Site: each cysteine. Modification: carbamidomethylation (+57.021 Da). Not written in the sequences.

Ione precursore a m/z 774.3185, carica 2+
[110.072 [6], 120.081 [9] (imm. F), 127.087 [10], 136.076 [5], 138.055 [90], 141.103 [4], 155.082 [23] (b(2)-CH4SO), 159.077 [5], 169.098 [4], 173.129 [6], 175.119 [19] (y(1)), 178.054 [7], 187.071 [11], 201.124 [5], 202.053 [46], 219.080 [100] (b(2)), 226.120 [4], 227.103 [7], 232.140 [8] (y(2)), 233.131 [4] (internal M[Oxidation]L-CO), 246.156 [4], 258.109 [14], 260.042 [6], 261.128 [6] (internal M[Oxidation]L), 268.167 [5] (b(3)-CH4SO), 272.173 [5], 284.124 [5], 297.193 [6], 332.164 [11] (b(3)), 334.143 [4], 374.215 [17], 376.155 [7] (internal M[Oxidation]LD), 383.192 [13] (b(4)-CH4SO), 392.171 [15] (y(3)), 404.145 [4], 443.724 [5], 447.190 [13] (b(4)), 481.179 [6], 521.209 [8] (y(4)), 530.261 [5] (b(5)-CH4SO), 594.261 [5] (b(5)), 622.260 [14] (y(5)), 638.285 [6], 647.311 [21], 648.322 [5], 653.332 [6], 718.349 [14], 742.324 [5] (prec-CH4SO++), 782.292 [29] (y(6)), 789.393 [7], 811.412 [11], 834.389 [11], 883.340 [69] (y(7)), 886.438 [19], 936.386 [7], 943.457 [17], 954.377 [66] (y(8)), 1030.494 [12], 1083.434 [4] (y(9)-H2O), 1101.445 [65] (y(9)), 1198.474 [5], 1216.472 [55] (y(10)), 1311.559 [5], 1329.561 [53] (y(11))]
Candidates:
- AM[Oxidation]LDFATCTECGR - confident, 99%
Modifications: oxidation on M2
Calculated monoisotopic mass: 1546.6214 Da
Share of listed intensity explained: 59%
Backbone bonds with an ion: 11 of 12
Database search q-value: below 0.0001
Organism: Frankia alni
Residues whose order the peaks leave open: A1-M2

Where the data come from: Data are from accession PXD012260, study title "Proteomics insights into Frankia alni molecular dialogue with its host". The sample was obtained from Frankia alni ACN14a. Proteins briefly run into SDS-PAGE, excised as a single band, trypsin-digested; peptides analysed by nanoLC-MS/MS on a Q Exactive HF. The sample: strain: ACN14a. The digest was prepared with trypsin.